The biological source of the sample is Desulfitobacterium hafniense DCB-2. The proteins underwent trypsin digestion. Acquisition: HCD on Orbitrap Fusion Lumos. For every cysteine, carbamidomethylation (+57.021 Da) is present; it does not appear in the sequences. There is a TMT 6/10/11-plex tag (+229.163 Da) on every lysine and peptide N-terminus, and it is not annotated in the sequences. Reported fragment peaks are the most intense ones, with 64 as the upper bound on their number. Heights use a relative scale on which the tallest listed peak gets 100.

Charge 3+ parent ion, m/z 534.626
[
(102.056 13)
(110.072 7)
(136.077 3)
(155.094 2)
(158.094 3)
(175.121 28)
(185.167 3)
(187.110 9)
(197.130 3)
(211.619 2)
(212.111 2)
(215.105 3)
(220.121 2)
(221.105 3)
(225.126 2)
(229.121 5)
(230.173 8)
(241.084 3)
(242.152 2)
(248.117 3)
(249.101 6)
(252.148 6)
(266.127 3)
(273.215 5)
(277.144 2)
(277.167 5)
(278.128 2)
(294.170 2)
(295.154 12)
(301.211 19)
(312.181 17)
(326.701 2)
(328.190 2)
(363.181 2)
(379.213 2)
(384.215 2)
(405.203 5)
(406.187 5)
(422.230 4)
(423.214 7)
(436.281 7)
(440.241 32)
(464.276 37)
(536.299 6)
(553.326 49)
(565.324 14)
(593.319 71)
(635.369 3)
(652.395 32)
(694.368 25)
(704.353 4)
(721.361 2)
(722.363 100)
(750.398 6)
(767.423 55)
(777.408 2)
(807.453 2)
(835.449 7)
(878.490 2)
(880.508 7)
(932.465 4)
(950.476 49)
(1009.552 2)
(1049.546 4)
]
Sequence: AYEEIDVLQHR
How sure: firm, 99%
Share of listed intensity explained: 92%
Backbone bonds with an ion: 10 of 10
Source protein: Methyl-accepting chemotaxis sensory transducer (Dhaf_4393, B8FVJ6)
Protein positions: 173-183
Protein's organism: Desulfitobacterium hafniense
Explained peaks:
E immonium	102.056
H immonium	110.072
Y immonium	136.077
y1-NH3	158.094
y1	175.121
internal DV-CO	187.110
y3-NH3^2	212.111
internal DV	215.105
internal ID	229.121
whole tag	230.173
internal LQ	242.152
internal QH	266.127
a1	273.215
y4^2	277.167
y2-H2O	294.170
y2-NH3	295.154
b1	301.211
y2	312.181
y5^2	326.701
internal IDV	328.190
internal LQH	379.213
y6^2	384.215
y3-H2O	422.230
y3-NH3	423.214
a2	436.281
y3	440.241
b2	464.276
y4-NH3	536.299
y4	553.326
a3	565.324
b3	593.319
y5-NH3	635.369
y5	652.395
a4	694.368
b4-H2O	704.353
b4	722.363
y6-NH3	750.398
y6	767.423
a5	807.453
b5	835.449
y7	880.508
b6-H2O	932.465
b6	950.476
y8	1009.552
b7	1049.546